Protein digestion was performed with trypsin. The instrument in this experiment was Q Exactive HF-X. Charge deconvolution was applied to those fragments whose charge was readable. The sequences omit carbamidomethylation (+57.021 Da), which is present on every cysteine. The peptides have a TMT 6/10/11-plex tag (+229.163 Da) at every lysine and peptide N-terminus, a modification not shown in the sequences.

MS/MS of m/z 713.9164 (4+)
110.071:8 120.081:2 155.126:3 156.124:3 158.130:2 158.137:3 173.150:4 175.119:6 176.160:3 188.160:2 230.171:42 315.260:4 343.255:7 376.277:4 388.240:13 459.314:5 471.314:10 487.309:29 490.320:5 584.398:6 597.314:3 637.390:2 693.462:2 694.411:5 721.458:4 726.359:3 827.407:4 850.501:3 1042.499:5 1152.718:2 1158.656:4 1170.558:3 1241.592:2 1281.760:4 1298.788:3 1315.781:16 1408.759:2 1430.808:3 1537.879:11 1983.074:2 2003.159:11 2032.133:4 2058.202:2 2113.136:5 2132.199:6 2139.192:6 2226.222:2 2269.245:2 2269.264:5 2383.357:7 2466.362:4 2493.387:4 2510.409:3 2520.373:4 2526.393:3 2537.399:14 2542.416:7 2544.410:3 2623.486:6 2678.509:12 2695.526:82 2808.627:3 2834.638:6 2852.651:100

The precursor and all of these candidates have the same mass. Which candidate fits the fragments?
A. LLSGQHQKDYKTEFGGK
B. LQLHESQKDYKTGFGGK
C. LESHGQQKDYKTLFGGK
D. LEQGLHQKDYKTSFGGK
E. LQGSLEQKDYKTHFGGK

Option B: LQLHESQKDYKTGFGGK. The counts of b and y ions that match are 6 for A, 18 for B, 5 for C, 5 for D and 6 for E.

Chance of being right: 0.99
Labelled peaks: 110.07: immonium H, 120.08: immonium F, 230.17: whole tag, 315.26: a_1, 343.26: b_1, 376.28: y_1, 471.31: b_2, 490.32: y_3, 584.40: b_3, 637.39: y_4, 693.46: a_4, 694.41: y_5, 721.46: b_4, 850.50: b_5, 1152.72: y_7, 1315.78: y_8, 1430.81: y_9, 1537.88: b_9, 2003.16: y_12, 2058.20: b_11, 2132.20: y_13, 2269.25: y_14, 2493.39: y_16-NH3, 2510.41: y_16, 2852.65: precursor